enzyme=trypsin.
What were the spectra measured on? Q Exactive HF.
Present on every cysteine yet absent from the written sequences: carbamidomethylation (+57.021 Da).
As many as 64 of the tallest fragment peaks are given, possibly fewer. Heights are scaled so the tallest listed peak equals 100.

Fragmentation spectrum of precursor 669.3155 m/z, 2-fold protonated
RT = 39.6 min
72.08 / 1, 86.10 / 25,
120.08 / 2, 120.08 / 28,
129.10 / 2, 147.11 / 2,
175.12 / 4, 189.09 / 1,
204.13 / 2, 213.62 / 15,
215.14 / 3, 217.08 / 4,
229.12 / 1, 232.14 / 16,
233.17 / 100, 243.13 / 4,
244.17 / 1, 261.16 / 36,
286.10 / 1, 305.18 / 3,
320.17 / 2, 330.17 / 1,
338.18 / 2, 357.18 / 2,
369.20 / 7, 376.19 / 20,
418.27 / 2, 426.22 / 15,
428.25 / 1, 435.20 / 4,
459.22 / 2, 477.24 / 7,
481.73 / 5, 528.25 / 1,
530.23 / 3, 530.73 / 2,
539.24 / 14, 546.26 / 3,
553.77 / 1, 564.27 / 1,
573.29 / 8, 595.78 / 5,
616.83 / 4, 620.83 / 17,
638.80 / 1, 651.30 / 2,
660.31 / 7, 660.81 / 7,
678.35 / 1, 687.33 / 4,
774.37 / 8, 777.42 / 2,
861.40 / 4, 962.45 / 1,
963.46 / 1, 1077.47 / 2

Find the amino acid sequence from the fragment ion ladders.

The neutral mass calculated from the precursor m/z 669.3155 and charge 2+ is 1336.616 Da.

y series read C-terminus first; origin at water plus a proton (19.018):
y1 175.12: +156.10 = R
y2 232.14: +57.02 = G
y3 369.20: +137.06 = H
y4 426.22: +57.02 = G
y5 573.29: +147.07 = F
y6 687.33: +114.04 = N
y7 774.37: +87.04 = S
y8 861.40: +87.03 = S
y9 962.45: +101.05 = T
y10 1077.47: +115.02 = D
Difference between MH+ and the last y ion: 260.15 = perhaps F + L/I (order unknown)

b series, read from the N-terminus, beginning at a proton (1.007):
b2 261.16: +260.15 = perhaps F + L/I (order unknown)
b3 376.19: +115.03 = D
b4 477.24: +101.05 = T
b5 564.27: +87.03 = S
b6 651.30: +87.03 = S

Putting the steps together: [260.15 Da]DTSSNFGHGR. This is not a full sequence.

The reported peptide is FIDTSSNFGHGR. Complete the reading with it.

FI weighs 260.152, for the gap of 260.15.
The peptide's calculated mass is 1336.616 Da.

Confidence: 0.99
Interpreted peaks: {"86.10": "immonium L/I", "120.08": "immonium F", "175.12": "y1", "189.09": "int(TS)", "217.08": "int(DT)", "229.12": "int(ID)", "232.14": "y2", "233.17": "a2", "261.16": "b2", "330.17": "int(IDT)", "369.20": "y3", "376.19": "b3", "426.22": "y4", "459.22": "b4-H2O", "477.24": "b4", "481.73": "y9++", "530.23": "y10-H2O++", "530.73": "y10-NH3++", "539.24": "y10++", "546.26": "b5-H2O", "564.27": "b5", "573.29": "y5", "595.78": "y11++", "651.30": "b6", "660.31": "precursor-H2O++", "660.81": "precursor-NH3++", "687.33": "y6", "774.37": "y7", "861.40": "y8", "962.45": "y9", "963.46": "y9 M+1", "1077.47": "y10"}